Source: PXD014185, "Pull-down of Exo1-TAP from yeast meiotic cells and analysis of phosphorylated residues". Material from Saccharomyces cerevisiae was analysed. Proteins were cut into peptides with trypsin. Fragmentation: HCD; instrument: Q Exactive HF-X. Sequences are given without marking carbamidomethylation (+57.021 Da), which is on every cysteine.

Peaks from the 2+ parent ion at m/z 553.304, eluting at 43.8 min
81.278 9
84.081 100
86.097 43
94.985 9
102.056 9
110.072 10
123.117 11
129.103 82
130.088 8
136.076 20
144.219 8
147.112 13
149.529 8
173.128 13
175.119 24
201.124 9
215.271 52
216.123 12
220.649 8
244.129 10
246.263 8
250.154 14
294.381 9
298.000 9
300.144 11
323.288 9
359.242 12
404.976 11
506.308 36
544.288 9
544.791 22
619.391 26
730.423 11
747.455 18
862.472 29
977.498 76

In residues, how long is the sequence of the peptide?
The peptide is 9 residues long.

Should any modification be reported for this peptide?
No modification to report.

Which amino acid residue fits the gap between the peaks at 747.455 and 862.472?
The two peaks differ by 115.017; this matches aspartate (D), residue mass 115.027.

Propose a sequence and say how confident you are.
KDDQIFALR
Est. probability: 0.99
Alternatives: none close

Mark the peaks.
[(175.119, "y1"), (359.242, "y3"), (506.308, "y4"), (619.391, "y5"), (747.455, "y6"), (862.472, "y7"), (977.498, "y8"), (244.129, "b2"), (730.423, "y6-NH3"), (544.288, "parent-H2O^2"), (544.791, "parent-NH3^2"), (84.081, "imm(K-NH3)"), (86.097, "imm(L/I)")]